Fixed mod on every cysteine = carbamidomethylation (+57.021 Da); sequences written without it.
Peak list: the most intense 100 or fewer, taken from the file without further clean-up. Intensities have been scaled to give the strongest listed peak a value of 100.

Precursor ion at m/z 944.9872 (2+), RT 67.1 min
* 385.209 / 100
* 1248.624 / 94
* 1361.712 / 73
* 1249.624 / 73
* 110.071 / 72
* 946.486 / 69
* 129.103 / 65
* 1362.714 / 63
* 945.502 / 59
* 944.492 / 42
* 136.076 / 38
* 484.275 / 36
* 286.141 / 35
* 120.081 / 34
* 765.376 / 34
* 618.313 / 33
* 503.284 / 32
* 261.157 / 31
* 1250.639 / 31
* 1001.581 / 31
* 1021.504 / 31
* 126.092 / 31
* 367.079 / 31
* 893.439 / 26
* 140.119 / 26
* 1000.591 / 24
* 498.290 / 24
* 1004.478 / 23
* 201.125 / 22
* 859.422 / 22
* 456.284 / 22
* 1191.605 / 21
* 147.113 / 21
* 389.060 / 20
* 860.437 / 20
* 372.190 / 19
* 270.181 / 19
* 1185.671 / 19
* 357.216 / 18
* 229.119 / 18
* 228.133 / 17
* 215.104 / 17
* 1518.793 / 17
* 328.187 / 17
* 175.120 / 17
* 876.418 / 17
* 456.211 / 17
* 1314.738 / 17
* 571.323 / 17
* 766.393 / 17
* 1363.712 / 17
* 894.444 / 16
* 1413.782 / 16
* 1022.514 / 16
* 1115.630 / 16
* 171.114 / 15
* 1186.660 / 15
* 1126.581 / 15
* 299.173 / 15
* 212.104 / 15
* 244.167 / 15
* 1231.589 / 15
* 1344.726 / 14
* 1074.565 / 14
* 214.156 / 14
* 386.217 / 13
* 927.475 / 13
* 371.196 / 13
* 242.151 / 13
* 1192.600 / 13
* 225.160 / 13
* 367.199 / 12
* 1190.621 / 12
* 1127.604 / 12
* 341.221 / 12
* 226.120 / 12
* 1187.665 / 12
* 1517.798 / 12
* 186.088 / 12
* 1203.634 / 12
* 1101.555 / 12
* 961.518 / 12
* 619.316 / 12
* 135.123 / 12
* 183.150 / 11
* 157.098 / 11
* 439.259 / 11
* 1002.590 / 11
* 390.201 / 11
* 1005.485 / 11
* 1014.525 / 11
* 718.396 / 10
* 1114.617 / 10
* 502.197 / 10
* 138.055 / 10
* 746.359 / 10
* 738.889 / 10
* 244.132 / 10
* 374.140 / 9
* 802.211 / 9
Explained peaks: 147.113 is y1 +K; 261.157 is y2 +N; 390.201 is y3 +E; 503.284 is y4 +L; 618.313 is y5 +D; 765.376 is y6 +F; 893.439 is y7 +Q; 1021.504 is y8 +Q; 215.104 is b2 +VD; 328.187 is b3 +L; 385.209 is b4 +G; 484.275 is b5 +V; 129.103 is y1-H2O; 244.132 is y2-NH3; 372.190 is y3-H2O; 876.418 is y7-NH3; 1004.478 is y8-NH3; 367.199 is b4-H2O; 357.216 is a4; 456.284 is a5; 270.181 is int(LGV); 286.141 is int(DLG); 120.081 is imm(F); 619.316 is y5 iso1; 894.444 is y7 iso1; 1005.485 is y8-NH3 iso1; 1022.514 is y8 iso1
What it could be:
#1 VDLGVLGK(+86.00)QQFDLENK (prob. 99%)
Modified residues: malonylation on K8 | Theoretical neutral mass: 1887.9578 Da | Mass error: +1.1 ppm | Matched intensity: 31% | Bonds covered: 12 of 15 | Protein: Phosphoglucomutase-1 (Pgm1, Q9D0F9) | Residues: 165-180 | Observed mass: 1887.960 Da | Residues whose order the peaks leave open: V1-D2, L6-K8

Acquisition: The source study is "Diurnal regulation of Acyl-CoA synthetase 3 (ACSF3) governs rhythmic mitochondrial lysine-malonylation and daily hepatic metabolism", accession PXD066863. Sampled organism(s): Mus musculus. The sample: material: liver; genotype: Acsf3 knockdown (sh-Acsf3); time: 21 hour; extract: anti-malonyl-lysine antibody enrichment; spike-in: heavy SILAC liver reference mix. The proteins underwent trypsin digestion. The peptide ions were fragmented by HCD; the mass spectrometer was Orbitrap Exploris 480.